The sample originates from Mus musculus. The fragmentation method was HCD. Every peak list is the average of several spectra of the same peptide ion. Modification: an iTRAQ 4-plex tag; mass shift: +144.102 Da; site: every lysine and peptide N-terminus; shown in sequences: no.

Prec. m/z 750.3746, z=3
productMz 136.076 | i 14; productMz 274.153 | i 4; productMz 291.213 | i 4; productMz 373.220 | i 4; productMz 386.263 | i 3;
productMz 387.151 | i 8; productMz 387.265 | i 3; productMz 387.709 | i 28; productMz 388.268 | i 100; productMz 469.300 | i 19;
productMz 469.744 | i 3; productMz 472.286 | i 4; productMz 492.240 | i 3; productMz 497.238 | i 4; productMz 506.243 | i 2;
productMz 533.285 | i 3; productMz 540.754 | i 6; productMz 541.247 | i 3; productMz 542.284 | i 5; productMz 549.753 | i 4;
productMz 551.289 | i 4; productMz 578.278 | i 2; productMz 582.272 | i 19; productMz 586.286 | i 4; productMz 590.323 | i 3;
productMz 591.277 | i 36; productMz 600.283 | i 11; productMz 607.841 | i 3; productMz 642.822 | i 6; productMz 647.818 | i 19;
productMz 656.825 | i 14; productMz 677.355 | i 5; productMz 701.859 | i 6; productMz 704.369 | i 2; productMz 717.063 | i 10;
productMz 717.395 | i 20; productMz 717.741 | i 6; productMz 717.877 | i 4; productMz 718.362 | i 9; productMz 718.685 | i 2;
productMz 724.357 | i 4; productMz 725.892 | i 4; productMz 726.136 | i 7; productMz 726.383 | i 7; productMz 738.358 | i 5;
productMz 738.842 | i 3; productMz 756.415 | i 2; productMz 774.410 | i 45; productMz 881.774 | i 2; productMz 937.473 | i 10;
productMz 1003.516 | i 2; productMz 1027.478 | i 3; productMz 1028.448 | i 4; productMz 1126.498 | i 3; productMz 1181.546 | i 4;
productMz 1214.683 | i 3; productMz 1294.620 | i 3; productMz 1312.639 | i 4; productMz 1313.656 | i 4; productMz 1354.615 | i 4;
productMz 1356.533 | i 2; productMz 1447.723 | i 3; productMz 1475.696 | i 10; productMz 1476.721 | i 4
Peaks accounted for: 291.213 = y1 +K, 388.268 = y2 +P, 590.323 = y4 +SD, 677.355 = y5 +S, 774.410 = y6 +P, 387.709 = y6(2+), 937.473 = y7 +Y, 506.243 = b7(2+), 549.753 = b8(2+) +S, 600.283 = b9(2+) +T, 1312.639 = b10 +L, 656.825 = b10(2+), 1475.696 = b11 +Y, 738.358 = b11(2+), 469.300 = b3-98, 497.238 = b7-18(2+), 540.754 = b8-18(2+), 541.247 = b8-17(2+), 1181.546 = b9-18, 551.289 = b9-98(2+), 591.277 = b9-18(2+), 1214.683 = b10-98, 1294.620 = b10-18, 607.841 = b10-98(2+), 647.818 = b10-18(2+), 1447.723 = a11, 387.151 = int. PSSD, 136.076 = imm. Y, 1313.656 = b10+i, 1476.721 = b11+i
Interpretation: VRS[+79.9663]PPSYSTLYPSSDPK
Est. probability: 65%
Other contenders: VRSPPS[+79.9663]YSTLYPSSDPK (confidence 15%); VRSPPSY[+79.9663]STLYPSSDPK (confidence 15%)
Protein: Synaptopodin (Synpo, Q8CC35)
Position in protein: 565-581
Species: Mus musculus